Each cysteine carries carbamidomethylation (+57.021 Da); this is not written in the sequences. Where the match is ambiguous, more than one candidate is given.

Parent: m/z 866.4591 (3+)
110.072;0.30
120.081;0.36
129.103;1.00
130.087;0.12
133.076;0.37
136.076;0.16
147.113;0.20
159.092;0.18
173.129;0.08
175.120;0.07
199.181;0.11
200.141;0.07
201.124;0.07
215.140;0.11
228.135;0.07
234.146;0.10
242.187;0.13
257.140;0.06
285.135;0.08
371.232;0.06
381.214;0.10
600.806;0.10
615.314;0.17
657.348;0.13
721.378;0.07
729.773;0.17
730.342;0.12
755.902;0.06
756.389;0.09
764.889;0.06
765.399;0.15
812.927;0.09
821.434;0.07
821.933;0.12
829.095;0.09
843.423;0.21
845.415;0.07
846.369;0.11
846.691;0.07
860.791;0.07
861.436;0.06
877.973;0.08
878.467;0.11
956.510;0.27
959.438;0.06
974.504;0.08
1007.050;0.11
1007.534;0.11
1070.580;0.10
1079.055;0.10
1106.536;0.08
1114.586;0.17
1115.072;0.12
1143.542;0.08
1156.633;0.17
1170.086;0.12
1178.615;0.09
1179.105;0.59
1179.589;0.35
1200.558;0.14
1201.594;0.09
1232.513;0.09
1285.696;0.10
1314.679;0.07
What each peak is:
* 129.10 = y1-H2O
* 120.08 = F immonium
* 956.51 = y8
* 843.42 = y7
* 147.11 = y1
* 615.31 = y5
* 1156.63 = y10
* 657.35 = b11++
* 242.19 = b2
* 730.34 = y6
* 130.09 = y1-NH3
* 1170.09 = y20-NH3++
* 821.93 = b14++ isotope
* 878.47 = b15++ isotope
* 381.21 = y3
* 234.15 = y2
* 600.81 = b10++
* 812.93 = b14-NH3++
* 974.50 = b8
* 877.97 = b15++
* 860.79 = precursor-NH3+++
* 821.43 = b14++
* 721.38 = b12++
* 764.89 = b13++
* 371.23 = b3
Call: IKEAFDRNPELQSLLLDSFFSK
Estimated confidence: 99%
Modified residues: none
Chemical formula: C119H185N29O36
Calculated mass: 2596.3537 Da
Mass error: +0.7 ppm
Explained intensity: 45%
Cleavages seen: 14 of 21
Source protein: 6-phosphogluconate dehydrogenase, decarboxylating (pgd, F1Q883)
Protein's organism: Danio rerio

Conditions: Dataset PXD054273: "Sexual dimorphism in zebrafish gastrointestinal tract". This one is from Danio rerio. Experimental condition: material: gastrointestinal tract. Enzyme: trypsin. The peptide ions were fragmented by HCD; the mass spectrometer was Q Exactive HF.